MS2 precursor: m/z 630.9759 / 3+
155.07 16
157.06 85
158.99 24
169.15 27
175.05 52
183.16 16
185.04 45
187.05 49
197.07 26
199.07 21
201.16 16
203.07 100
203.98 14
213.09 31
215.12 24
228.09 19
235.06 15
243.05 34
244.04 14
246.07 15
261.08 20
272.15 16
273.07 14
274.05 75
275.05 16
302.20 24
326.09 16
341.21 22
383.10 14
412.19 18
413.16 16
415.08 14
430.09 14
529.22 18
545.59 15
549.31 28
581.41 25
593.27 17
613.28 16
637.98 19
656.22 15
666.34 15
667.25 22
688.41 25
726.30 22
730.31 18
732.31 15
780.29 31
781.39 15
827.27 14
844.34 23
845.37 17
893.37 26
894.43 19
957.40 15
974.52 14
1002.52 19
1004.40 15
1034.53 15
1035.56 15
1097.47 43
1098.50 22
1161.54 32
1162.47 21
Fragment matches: 155.07 (y(1)) | 175.05 (a(2)) | 185.04 (b(2)-H2O) | 203.07 (b(2)) | 246.07 (a(3)) | 274.05 (b(3)) | 302.20 (y(2)) | 412.19 (y(3)-H2O) | 430.09 (y(3)) | 581.41 (y(9)(2+) or b(11)(2+)) | 593.27 (y(4)) | 637.98 (y(10)(2+)) | 688.41 (y(11)(2+)) | 730.31 (y(5) or b(7)) | 844.34 (y(6)) | 957.40 (y(7)) | 1161.54 (y(9) or b(11))
Top hit: SDALETLGFLNHYQM(ox)K(+8) (0.99)
Modified residues: oxidation on M15 and a heavy SILAC label on K16 | Molecular formula: C77[13C]6H127N19[15N]2O27S | Precursor mass error: -0.8 ppm | Intensity explained: 34% | Protein match: Heterogeneous nuclear ribonucleoprotein L (HNRNPL, P14866) | Protein positions: 553-568 | Species: Homo sapiens | Precursor neutral mass: 1889.906 Da

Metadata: Sample from Homo sapiens. Spectra from Orbitrap Fusion. Fragment tolerance: 0.5 m/z.